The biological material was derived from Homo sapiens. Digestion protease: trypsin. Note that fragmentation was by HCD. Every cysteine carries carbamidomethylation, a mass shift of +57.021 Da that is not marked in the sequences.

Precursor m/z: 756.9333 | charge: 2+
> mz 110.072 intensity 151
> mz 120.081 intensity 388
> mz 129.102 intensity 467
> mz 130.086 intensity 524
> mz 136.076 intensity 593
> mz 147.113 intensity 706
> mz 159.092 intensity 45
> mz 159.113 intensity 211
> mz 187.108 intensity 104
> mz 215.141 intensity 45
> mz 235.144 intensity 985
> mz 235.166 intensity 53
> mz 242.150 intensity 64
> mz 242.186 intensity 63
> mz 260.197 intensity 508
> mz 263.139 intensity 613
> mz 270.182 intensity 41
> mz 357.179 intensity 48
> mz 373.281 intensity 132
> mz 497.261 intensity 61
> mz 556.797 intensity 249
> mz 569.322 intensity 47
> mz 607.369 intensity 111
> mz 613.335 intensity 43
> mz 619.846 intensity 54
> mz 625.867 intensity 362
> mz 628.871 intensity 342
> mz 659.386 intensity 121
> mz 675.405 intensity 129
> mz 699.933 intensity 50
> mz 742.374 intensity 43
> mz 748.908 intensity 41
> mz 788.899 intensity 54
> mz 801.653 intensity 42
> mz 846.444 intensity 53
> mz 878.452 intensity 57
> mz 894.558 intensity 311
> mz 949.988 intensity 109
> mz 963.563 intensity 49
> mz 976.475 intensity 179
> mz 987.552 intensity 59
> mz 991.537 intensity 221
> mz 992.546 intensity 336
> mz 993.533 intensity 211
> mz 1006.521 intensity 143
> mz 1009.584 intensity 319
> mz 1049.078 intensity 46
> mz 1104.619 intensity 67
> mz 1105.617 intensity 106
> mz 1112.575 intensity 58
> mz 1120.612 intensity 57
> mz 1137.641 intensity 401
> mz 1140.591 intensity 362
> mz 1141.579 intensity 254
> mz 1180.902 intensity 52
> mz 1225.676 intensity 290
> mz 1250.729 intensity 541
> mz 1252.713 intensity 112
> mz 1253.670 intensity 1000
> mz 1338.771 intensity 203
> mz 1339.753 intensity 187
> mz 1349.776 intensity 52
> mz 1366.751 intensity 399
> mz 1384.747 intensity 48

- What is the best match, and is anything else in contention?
  YVLQDARFFLIK
Probability: 0.99

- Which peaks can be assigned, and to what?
  147.113  y1
260.197  y2
373.281  y3
894.558  y7
1009.584  y8
1137.641  y9
569.322  y9^2
1250.729  y10
625.867  y10^2
675.405  y11^2
263.139  b2
846.444  b7
497.261  b8^2
1140.591  b9
1253.670  b10
1366.751  b11
129.102  y1-H2O
130.086  y1-NH3
242.186  y2-H2O
1120.612  y9-NH3
235.144  a2
1225.676  a10
242.150  int. LQ
357.179  int. LQD
120.081  F immonium
136.076  Y immonium